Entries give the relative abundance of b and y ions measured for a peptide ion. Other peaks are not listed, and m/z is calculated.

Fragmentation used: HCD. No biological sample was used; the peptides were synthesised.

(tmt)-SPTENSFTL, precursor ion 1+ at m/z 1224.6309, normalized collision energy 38
1. 1093.536|3 (b8)
2. 992.489|6 (b7)
3. 908.436|2 (y8)
4. 845.420|21 (b6)
5. 758.388|33 (b5)
6. 644.345|35 (b4)
7. 515.303|21 (b3)
8. 414.255|3 (b2)
9. 317.202|100 (b1)
10. 233.150|4 (y2)

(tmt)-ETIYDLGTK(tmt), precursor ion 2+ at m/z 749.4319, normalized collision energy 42
1. 1139.651|7 (y8)
2. 1122.588|6 (b8)
3. 1038.603|9 (y7)
4. 1021.540|10 (b7)
5. 964.519|12 (b6)
6. 925.519|24 (y6)
7. 851.435|100 (b5)
8. 762.456|22 (y5)
9. 736.408|17 (b4)
10. 647.429|64 (y4)
11. 573.345|40 (b3)
12. 534.345|47 (y3)
13. 477.323|19 (y2)
14. 460.260|93 (b2)
15. 376.276|49 (y1)
16. 359.213|73 (b1)

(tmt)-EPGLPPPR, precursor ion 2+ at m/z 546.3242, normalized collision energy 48
1. 733.436|58 (y7)
2. 723.424|2 (b5)
3. 636.383|6 (y6)
4. 626.371|99 (b4)
5. 579.361|5 (y5)
6. 513.287|100 (b3)
7. 466.277|76 (y4)
8. 456.266|8 (b2)
9. 369.224|29 (y3)
10. 359.213|98 (b1)
11. 272.172|18 (y2)
12. 233.642|2 (y4++)
13. 175.119|38 (y1)

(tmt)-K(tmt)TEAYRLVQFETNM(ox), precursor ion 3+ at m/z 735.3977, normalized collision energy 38
1. 1020.070|19 (b13++)
2. 963.048|11 (b12++)
3. 912.525|60 (b11++)
4. 888.555|6 (b4)
5. 848.003|22 (b10++)
6. 817.518|10 (b3)
7. 774.469|66 (b9++)
8. 710.440|32 (b8++)
9. 660.906|11 (b7++)
10. 604.364|31 (b6++)
11. 587.428|20 (b1)
12. 526.313|12 (b5++)
13. 444.781|11 (b4++)
14. 409.263|25 (b3++)
15. 381.144|4 (y3)
16. 344.742|7 (b2++)
17. 294.218|15 (b1++)
18. 280.096|40 (y2)
19. 166.053|100 (y1)

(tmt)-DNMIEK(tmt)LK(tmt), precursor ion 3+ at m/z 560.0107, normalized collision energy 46
1. 1088.744|5 (y5)
2. 975.660|8 (y4)
3. 846.618|8 (y3)
4. 832.407|49 (b5)
5. 703.365|45 (b4)
6. 667.418|5 (y7++)
7. 651.878|3 (b7++)
8. 595.336|9 (b6++)
9. 590.281|100 (b3)
10. 489.360|44 (y2)
11. 488.334|6 (y4++)
12. 459.240|85 (b2)
13. 423.812|10 (y3++)
14. 376.276|81 (y1)
15. 345.197|67 (b1)

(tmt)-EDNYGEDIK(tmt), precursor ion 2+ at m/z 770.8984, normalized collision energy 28
1. 1182.584|9 (y8)
2. 1165.521|9 (b8)
3. 1067.557|34 (y7)
4. 1052.437|58 (b7)
5. 953.514|7 (y6)
6. 937.410|9 (b6)
7. 808.367|5 (b5)
8. 790.451|16 (y5)
9. 751.346|13 (b4)
10. 733.429|4 (y4)
11. 604.387|14 (y3)
12. 588.283|12 (b3)
13. 489.360|100 (y2)
14. 474.240|76 (b2)
15. 376.276|31 (y1)
16. 359.213|20 (b1)

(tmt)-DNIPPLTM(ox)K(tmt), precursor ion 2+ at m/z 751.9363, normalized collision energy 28
1. 1158.675|3 (y8)
2. 1127.597|1 (b8)
3. 1044.632|1 (y7)
4. 980.561|3 (b7)
5. 931.548|48 (y6)
6. 879.514|4 (b6)
7. 834.496|7 (y5)
8. 737.443|1 (y4)
9. 669.377|9 (b4)
10. 624.359|4 (y3)
11. 572.324|100 (b3)
12. 523.311|4 (y2)
13. 466.278|19 (y6++)
14. 459.240|36 (b2)
15. 376.276|8 (y1)
16. 345.197|17 (b1)

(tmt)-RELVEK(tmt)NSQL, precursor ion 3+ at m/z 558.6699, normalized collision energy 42
1. 1046.604|9 (y7)
2. 947.536|13 (y6)
3. 856.509|57 (b5)
4. 818.493|22 (y5)
5. 771.954|17 (b9++)
6. 727.466|26 (b4)
7. 707.925|43 (b8++)
8. 664.409|100 (b7++)
9. 628.398|22 (b3)
10. 607.387|39 (b6++)
11. 428.758|78 (b5++)
12. 386.271|35 (b1)
13. 364.237|17 (b4++)
14. 347.193|4 (y3)
15. 314.703|43 (b3++)
16. 260.160|9 (y2)
17. 258.161|87 (b2++)
18. 193.639|39 (b1++)
19. 132.102|57 (y1)

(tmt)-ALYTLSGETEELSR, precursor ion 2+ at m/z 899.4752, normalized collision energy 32
1. 1623.832|15 (b13)
2. 1497.743|40 (y13)
3. 1423.715|33 (b11)
4. 1384.659|58 (y12)
5. 1294.673|16 (b10)
6. 1221.596|58 (y11)
7. 1165.630|10 (b9)
8. 1120.548|33 (y10)
9. 1064.583|29 (b8)
10. 1007.464|49 (y9)
11. 935.540|9 (b7)
12. 920.432|24 (y8)
13. 878.518|30 (b6)
14. 863.411|7 (y7)
15. 791.486|38 (b5)
16. 734.368|33 (y6)
17. 678.402|48 (b4)
18. 633.320|5 (y5)
19. 577.355|61 (b3)
20. 504.278|28 (y4)
21. 414.291|93 (b2)
22. 375.235|31 (y3)
23. 301.207|100 (b1)
24. 262.151|10 (y2)
25. 175.119|41 (y1)

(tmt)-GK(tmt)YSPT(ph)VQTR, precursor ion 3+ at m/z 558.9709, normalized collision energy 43
1. 894.545|6 (b4)
2. 503.294|23 (y4)
3. 496.302|8 (b5++)
4. 447.776|100 (b4++)
5. 322.728|14 (b2++)
6. 287.192|9 (b1)
7. 276.167|15 (y2)
8. 175.119|90 (y1)